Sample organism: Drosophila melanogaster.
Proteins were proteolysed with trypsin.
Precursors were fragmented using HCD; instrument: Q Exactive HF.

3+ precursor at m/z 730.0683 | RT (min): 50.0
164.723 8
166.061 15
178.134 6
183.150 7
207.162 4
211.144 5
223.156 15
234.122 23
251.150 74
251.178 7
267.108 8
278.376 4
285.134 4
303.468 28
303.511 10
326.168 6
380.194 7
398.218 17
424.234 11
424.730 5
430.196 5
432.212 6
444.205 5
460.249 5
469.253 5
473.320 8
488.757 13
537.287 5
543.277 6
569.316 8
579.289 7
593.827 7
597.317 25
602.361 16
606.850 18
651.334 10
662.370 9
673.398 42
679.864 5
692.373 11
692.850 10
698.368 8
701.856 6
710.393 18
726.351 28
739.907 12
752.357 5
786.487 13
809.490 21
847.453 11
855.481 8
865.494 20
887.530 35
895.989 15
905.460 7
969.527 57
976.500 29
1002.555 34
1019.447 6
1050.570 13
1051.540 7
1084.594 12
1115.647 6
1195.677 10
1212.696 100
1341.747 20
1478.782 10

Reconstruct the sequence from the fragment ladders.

The precursor, m/z 730.0683 with charge state 3+, has neutral mass 2187.183 Da.

y ladder from the C-terminus, baseline water + proton = 19.018:
y ion 473.320: +454.302 = a gap (residues unknown)
y ion 602.361: +129.041 = E
y ion 673.398: +71.037 = A
y ion 786.487: +113.089 = L/I
y ion 887.530: +101.043 = T
y ion 1002.555: +115.025 = D
y ion 1115.647: +113.092 = L/I
y ion 1212.696: +97.049 = P
y ion 1341.747: +129.051 = E
Spacing between the final y ion and MH+: 846.44 = a gap (residues unknown)

b series from the N-terminal end, starting value H+ (1.007):
b2 251.150: +250.143 = a gap that fits H + L/I (order open)
b3 398.218: +147.068 = F
b4 469.253: +71.035 = A
b5 597.317: +128.064 = Q
b6 710.393: +113.076 = L/I
b7 847.453: +137.060 = H
b8 976.500: +129.047 = E

Together the steps give <250.143>FAQLHEPLDTLAE<454.302>, with each open stretch written as its mass. Any L could be I.

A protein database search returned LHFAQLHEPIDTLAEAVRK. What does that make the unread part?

250.143: LH, 250.143 by calculation
454.302: AVRK, 454.302 by calculation
Its calculated mass is 2187.180 Da, and the precursor gives 2187.183.

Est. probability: 0.99
Assigned peaks:
  183.150 internal-PI-28
  211.144 internal-PI
  223.156 a2
  251.150 b2
  267.108 internal-HE
  285.134 internal-HF
  326.168 internal-PID
  380.194 internal-LHE
  398.218 b3
  424.234 b7^2
  469.253 b4
  473.320 y4
  488.757 b8^2
  537.287 b9^2
  569.316 a5
  593.827 b10^2
  597.317 b5
  602.361 y5
  606.850 y11^2
  651.334 b11^2
  662.370 y12-18^2
  673.398 y6
  692.373 y18^3
  692.850 b12-18^2
  701.856 b12^2
  710.393 b6
  739.907 y13^2
  786.487 y7
  847.453 b7
  887.530 y8
  895.989 y16^2
  969.527 y17^2
  976.500 b8
  1002.555 y9
  1115.647 y10
  1195.677 y11-17
  1212.696 y11
  1341.747 y12
  1478.782 y13